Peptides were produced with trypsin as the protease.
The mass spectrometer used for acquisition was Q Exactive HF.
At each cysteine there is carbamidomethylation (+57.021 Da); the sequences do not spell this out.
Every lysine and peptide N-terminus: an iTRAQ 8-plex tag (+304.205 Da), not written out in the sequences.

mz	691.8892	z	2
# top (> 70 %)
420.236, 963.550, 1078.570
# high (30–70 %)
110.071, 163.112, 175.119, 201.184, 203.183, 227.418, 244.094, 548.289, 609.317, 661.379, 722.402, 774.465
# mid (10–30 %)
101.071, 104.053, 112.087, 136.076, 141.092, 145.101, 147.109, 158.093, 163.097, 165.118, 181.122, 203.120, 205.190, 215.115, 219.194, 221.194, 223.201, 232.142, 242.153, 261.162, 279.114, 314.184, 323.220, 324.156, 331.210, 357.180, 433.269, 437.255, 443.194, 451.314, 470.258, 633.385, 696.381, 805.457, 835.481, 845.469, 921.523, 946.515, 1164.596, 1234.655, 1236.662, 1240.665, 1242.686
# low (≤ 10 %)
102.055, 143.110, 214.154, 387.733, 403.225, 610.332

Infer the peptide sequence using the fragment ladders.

Since the precursor at m/z 691.8892 has charge 2+, its neutral mass is 1381.764 Da.

y-ion series, C-terminus onward, starting at 19.018 (water plus a proton):
y1 175.119: +156.101 = R
y2 232.142: +57.023 = G
y3 331.210: +99.068 = V
y5 609.317: +278.107 = a gap consistent with D + Y, or F + M
y6 722.402: +113.085 = L/I
y7 835.481: +113.079 = L/I
y8 963.550: +128.069 = Q
Subtracting the last y ion from MH+: 419.22 = D with the terminal +304.21

The b ladder begins at 1.007 (a proton) and is read from the N-terminus:
b1 420.236: +419.229 = D with the terminal +304.21
b2 548.289: +128.053 = Q
b3 661.379: +113.090 = L/I
b4 774.465: +113.086 = L/I
b5 921.523: +147.058 = F

Given the precursor mass, the b ion at 921.523 and the y ion at 331.210 break bonds that are 131.05 apart: M

Peptide: DQIIFMVGR | calculated mass: 1381.769 Da. The mass differences alone cannot distinguish L from I.

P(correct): 99%
Peak labels: y8 at 963.550 | b1 at 420.236 | y1 at 175.119 | b3 at 661.379 | b2 at 548.289 | y6 at 722.402 | y5 at 609.317 | b4 at 774.465 | b5 at 921.523 | y7 at 835.481 | immonium R-NH3 at 112.087 | y8-NH3 at 946.515 | y3 at 331.210 | y1-NH3 at 158.093 | immonium M at 104.053 | y3-NH3 at 314.184 | y2-NH3 at 215.115 | immonium Q at 101.071 | y2 at 232.142 | a3 at 633.385 | FM internal at 279.114